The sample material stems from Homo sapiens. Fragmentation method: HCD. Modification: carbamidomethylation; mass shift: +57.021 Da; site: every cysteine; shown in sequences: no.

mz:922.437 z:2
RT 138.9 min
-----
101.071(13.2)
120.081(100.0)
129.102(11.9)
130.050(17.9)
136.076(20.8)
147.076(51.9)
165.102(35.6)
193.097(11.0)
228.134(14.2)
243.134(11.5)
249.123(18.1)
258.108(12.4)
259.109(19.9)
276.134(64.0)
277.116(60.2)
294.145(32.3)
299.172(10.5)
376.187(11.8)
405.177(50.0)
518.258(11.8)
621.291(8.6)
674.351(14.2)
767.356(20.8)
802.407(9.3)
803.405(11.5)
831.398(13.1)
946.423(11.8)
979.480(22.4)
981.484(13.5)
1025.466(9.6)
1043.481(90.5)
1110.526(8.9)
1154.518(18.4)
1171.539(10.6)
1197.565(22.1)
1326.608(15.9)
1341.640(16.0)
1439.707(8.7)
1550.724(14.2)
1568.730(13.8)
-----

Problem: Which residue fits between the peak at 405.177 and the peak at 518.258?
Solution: The residue matching the gap of 113.081 is leucine or isoleucine (L/I), residue mass 113.084.

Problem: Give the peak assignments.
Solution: y(1) at 147.076, y(2) at 294.145, y(6) at 767.356, y(8) at 981.484, y(9) at 1110.526, y(10) at 1197.565, y(11) at 1326.608, y(12) at 1439.707, y(13) at 1568.730, b(2) at 276.134, b(3) at 405.177, b(4) at 518.258, b(13) at 1550.724, y(1)-NH3 at 130.050, y(2)-NH3 at 277.116, b(2)-NH3 at 259.109, b(8)-H2O at 946.423, int EL at 243.134, int QE at 258.108, Q immonium at 101.071, F immonium at 120.081

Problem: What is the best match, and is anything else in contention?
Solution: FQELESETLKSEEFQ [confident, 99%]

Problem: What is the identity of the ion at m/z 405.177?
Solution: m/z 405.177 corresponds to b(3), i.e. the first 3 residues (FQE), charge 1+.